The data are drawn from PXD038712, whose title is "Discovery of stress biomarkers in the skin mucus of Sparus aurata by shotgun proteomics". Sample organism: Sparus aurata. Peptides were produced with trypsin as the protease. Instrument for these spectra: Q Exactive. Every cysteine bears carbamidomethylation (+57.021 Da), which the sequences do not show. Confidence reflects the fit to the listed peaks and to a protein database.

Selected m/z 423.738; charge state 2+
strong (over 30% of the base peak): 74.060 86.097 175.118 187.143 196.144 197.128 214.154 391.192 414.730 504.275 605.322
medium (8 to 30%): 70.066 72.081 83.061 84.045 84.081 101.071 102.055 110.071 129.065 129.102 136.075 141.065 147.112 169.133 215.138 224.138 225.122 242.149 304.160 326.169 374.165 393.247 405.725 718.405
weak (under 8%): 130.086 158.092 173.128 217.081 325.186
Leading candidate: QLTLSER (prob. 0.40); or LQTLSER (prob. 0.30)
Measured neutral mass: 845.461 Da
Annotation for the first candidate: 175.118 [y1] | 304.160 [y2] | 391.192 [y3] | 504.275 [y4] | 605.322 [y5] | 718.405 [y6] | 242.149 [b2] | 158.092 [y1-NH3] | 374.165 [y3-NH3] | 224.138 [b2-H2O] | 225.122 [b2-NH3] | 325.186 [b3-H2O] | 326.169 [b3-NH3] | 101.071 [a1] | 214.154 [a2] | 414.730 [prec-H2O^2] | 187.143 [int. LT-CO] | 197.128 [int. LT-H2O] | 215.138 [int. LT] | 217.081 [int. SE] | 74.060 [T immonium] | 84.045 [E-H2O immonium] | 86.097 [L/I immonium] | 102.055 [E immonium]